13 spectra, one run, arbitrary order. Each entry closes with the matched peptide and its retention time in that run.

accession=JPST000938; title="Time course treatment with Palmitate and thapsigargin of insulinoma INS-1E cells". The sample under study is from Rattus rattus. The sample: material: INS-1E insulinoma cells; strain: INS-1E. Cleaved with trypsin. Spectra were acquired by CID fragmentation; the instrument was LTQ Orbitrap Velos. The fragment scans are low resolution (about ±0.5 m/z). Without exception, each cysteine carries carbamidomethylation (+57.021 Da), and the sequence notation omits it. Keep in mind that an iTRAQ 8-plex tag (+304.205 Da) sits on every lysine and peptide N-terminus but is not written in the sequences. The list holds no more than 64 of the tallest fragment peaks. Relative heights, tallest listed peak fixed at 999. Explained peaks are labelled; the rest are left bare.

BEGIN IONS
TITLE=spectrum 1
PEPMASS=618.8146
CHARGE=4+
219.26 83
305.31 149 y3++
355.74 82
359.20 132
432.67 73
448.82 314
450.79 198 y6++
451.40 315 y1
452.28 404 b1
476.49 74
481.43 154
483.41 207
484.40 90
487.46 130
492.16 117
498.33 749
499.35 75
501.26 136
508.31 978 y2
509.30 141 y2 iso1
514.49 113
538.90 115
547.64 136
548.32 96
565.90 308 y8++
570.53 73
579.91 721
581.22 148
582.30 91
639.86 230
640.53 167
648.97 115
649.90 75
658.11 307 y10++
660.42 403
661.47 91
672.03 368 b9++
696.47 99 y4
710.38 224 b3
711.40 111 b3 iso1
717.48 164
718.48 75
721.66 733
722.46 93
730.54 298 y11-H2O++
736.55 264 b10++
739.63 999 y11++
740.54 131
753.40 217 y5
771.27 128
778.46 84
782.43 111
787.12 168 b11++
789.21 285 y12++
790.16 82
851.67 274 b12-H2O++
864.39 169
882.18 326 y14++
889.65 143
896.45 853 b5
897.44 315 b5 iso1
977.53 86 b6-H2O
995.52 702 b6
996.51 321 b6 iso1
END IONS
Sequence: M(ox)EEGEVYAIETFGSTGK 99%
Eluted at 67.5 min

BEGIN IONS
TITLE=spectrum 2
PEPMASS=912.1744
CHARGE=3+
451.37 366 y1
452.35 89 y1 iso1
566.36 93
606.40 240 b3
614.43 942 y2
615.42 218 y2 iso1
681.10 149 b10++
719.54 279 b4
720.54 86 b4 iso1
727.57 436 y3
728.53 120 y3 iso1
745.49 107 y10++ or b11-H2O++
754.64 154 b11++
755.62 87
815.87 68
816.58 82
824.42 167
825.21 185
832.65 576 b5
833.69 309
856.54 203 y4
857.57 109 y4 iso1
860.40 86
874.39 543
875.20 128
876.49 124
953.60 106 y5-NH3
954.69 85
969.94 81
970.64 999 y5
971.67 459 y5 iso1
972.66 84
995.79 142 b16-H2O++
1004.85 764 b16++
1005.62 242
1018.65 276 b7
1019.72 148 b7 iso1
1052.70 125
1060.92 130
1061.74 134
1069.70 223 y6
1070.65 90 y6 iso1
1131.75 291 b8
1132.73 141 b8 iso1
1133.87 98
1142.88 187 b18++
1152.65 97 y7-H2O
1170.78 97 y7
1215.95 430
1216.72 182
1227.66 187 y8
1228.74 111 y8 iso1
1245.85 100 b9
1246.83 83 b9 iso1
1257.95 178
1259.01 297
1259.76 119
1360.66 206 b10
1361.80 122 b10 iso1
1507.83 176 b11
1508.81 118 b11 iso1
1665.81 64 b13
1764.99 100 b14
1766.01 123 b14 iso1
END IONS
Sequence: TTVLLADINDFGTVNEIYK 99%
Eluted at 84.6 min

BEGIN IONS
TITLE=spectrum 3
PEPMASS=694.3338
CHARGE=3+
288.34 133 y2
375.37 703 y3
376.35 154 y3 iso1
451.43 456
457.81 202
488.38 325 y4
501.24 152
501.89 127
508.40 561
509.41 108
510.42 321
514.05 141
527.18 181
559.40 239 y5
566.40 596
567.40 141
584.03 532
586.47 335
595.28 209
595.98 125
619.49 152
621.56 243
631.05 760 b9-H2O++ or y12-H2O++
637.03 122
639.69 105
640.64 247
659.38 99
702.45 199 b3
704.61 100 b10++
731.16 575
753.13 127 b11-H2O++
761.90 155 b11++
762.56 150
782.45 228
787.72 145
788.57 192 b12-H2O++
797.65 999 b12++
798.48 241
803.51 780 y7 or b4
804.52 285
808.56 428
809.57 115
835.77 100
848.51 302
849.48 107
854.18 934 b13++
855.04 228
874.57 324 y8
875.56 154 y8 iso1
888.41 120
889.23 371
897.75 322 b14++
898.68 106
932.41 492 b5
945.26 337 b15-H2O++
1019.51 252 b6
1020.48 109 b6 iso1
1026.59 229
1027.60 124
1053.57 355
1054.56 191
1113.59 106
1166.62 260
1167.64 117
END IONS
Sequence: SYM(ox)TESSTAEDALSIR 90%
Eluted at 56.8 min

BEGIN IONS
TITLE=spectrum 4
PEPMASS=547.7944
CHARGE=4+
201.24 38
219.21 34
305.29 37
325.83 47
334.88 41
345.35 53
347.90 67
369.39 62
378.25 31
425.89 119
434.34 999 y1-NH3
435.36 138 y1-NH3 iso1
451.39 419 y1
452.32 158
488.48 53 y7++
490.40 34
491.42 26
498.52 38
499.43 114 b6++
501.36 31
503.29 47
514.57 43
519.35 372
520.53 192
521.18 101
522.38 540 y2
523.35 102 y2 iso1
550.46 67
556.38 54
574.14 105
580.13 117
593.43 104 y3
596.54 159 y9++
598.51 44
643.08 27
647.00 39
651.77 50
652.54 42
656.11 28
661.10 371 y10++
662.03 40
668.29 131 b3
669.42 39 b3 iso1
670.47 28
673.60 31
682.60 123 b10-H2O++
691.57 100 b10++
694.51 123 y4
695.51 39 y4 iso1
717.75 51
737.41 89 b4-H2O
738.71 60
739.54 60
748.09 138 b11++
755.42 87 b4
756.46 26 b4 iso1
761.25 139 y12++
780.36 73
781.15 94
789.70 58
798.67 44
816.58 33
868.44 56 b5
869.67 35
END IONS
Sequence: M(ox)SESLETDPAITAAK 99%
Eluted at 50.7 min

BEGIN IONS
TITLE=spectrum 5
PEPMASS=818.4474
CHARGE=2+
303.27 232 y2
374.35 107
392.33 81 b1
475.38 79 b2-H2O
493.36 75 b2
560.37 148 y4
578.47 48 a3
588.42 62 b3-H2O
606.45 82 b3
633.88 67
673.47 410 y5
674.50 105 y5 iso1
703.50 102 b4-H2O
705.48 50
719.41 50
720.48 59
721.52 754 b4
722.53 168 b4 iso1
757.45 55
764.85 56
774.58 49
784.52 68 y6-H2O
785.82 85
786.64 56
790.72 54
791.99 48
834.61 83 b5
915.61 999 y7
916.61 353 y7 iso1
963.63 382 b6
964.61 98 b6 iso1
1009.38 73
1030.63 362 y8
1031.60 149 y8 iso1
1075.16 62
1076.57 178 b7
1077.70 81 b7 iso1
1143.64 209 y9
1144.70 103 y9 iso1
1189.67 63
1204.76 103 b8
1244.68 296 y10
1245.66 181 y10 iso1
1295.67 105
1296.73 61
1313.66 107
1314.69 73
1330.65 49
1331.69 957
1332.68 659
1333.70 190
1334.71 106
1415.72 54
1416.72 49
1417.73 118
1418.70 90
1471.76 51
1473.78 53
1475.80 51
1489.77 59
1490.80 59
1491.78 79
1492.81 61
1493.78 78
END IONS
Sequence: STLDLEIQEQR 99%
Eluted at 54.5 min

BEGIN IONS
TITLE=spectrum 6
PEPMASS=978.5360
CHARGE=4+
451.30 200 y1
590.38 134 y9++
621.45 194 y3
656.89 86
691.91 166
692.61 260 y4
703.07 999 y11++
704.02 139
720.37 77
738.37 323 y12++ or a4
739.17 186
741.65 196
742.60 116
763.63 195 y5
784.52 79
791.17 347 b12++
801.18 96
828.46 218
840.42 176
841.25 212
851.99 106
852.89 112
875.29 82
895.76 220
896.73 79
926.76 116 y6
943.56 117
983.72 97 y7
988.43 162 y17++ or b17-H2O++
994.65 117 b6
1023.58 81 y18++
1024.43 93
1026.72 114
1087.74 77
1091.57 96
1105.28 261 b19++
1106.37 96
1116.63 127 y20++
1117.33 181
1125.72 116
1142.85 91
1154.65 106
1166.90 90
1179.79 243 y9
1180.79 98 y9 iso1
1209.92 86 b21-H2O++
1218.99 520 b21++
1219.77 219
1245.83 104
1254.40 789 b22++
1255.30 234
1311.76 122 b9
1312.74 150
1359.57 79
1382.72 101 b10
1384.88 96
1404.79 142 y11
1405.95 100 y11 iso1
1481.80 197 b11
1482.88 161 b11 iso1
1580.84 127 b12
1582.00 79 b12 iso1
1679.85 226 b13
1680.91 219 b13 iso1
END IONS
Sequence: DAFQEVFGLAVVVGEAGQSNIAPQPVGYAAGLK 99%
Eluted at 94.2 min

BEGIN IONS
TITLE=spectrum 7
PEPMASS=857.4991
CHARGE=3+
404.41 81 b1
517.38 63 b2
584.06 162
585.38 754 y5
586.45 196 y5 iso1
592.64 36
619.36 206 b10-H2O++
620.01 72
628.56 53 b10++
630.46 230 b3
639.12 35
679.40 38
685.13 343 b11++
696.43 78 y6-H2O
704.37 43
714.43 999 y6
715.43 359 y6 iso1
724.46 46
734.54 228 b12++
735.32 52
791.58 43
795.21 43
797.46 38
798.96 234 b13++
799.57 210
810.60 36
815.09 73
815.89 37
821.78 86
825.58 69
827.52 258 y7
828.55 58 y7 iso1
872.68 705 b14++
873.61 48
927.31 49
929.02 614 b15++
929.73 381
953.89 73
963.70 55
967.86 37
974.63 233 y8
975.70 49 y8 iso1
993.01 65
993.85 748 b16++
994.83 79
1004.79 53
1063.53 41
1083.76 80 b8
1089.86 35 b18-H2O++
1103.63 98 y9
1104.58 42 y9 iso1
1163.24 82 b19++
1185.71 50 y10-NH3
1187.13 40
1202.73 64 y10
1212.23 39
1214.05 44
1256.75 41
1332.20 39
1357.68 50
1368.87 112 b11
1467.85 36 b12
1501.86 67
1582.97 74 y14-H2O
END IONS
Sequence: VLLPEGGITAIVEFLEPLEAR 99%
Eluted at 106.0 min

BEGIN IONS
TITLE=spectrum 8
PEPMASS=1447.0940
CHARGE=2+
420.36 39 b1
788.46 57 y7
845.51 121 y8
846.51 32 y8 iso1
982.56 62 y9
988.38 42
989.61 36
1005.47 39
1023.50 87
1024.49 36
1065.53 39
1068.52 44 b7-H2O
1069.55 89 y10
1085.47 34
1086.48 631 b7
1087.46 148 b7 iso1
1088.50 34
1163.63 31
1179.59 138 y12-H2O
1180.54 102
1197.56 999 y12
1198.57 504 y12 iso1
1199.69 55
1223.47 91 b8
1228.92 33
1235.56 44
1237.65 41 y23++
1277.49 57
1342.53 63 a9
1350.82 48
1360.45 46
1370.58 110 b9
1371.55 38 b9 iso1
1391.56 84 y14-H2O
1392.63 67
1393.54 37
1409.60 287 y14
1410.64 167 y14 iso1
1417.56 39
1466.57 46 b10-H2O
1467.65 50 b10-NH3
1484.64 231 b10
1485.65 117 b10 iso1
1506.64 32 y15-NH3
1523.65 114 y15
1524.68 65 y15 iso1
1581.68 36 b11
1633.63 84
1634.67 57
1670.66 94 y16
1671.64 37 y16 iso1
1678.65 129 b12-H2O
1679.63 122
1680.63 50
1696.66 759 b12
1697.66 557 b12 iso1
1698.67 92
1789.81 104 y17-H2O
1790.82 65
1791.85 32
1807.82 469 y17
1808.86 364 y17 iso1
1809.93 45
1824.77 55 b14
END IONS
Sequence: DCSSCGDHFNPDGASHGGPQDTDR 99%
Eluted at 13.2 min

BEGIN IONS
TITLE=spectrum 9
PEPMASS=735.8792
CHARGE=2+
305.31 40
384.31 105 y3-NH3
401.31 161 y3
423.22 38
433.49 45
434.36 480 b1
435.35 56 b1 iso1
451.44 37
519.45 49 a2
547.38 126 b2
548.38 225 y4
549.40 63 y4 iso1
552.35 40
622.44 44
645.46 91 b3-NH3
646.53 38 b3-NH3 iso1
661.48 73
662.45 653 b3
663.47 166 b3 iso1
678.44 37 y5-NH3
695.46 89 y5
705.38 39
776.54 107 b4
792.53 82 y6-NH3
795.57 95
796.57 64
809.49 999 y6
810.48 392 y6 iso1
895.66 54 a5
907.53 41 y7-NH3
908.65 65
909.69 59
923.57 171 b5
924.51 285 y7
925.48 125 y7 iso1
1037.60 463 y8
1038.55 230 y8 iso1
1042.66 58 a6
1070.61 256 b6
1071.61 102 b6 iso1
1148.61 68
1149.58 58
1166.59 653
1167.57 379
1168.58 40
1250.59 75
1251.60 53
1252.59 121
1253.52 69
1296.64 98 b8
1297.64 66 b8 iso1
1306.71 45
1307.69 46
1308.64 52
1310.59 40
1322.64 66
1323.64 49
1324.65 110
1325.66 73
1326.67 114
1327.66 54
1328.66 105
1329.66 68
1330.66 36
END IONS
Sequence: EIDNFFPER 99%
Eluted at 66.6 min

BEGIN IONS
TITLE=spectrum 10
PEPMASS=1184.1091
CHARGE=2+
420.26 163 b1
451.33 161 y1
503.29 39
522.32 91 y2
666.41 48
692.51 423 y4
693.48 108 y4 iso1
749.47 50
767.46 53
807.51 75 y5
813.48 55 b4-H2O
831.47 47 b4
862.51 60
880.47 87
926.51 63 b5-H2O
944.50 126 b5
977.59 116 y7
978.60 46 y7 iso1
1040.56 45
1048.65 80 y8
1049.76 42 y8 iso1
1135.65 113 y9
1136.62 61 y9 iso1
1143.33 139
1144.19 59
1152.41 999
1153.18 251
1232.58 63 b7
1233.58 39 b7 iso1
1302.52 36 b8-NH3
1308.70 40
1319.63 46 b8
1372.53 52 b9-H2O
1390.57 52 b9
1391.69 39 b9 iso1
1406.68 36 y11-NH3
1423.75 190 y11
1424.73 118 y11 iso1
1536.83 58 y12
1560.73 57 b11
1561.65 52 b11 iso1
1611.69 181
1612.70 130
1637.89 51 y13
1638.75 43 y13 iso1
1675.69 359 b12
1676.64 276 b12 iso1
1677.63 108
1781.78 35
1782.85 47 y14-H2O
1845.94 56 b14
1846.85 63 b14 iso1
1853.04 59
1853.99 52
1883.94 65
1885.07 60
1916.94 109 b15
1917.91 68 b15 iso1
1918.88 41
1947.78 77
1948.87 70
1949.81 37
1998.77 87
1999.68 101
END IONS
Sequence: DM(ox)YTICQSAGLDGLAK 99%
Eluted at 61.3 min

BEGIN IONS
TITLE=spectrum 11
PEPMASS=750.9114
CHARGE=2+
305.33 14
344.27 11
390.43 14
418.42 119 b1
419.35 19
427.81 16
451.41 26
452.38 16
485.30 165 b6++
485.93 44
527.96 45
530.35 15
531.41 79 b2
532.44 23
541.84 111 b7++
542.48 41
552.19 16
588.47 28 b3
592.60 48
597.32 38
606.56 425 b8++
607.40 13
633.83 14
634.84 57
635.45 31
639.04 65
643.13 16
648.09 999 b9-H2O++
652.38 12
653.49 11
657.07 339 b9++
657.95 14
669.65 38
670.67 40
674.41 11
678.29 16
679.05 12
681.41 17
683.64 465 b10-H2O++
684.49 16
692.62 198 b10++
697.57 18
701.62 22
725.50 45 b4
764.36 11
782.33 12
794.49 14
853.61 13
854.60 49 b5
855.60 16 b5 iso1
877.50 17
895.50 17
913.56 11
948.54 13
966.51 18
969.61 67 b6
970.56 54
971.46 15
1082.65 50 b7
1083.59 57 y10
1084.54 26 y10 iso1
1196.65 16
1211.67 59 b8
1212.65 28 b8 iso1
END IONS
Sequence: IIGHEDLETAV 99%
Eluted at 61.2 min

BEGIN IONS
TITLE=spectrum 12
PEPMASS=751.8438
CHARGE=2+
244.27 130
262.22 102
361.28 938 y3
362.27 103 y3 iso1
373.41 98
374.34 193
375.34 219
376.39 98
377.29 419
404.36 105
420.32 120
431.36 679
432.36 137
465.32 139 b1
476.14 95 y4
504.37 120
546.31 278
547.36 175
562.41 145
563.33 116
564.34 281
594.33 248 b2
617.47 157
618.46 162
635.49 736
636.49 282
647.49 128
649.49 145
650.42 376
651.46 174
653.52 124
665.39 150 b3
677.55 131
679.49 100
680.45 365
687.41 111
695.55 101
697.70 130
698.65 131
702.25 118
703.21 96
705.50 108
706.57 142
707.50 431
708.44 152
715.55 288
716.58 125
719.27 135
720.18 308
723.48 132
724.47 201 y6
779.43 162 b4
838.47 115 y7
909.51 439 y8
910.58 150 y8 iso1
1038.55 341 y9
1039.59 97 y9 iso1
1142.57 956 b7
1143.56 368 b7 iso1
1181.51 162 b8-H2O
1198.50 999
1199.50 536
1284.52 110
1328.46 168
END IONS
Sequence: CEANTFDGER 99%
Eluted at 17.1 min

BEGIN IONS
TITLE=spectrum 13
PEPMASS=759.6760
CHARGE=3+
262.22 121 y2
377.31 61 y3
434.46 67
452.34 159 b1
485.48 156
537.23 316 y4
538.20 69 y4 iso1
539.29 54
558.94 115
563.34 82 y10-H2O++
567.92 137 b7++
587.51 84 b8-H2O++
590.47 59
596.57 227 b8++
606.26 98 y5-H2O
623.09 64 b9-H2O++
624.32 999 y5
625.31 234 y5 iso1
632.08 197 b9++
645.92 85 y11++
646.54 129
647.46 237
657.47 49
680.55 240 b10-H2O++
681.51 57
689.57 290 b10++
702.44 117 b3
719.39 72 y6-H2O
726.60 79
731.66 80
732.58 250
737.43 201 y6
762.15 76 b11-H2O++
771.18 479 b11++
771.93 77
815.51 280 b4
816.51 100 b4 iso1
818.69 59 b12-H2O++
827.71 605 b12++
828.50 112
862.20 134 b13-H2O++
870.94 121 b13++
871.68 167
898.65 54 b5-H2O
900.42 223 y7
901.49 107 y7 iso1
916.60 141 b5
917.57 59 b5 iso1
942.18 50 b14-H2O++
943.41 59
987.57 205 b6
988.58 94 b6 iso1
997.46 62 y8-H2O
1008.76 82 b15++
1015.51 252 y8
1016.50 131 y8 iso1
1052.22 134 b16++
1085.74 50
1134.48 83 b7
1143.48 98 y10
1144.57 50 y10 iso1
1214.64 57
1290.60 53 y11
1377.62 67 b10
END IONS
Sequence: M(ox)SYLTAM(ox)GADYLSCDSR 99%
Eluted at 60.3 min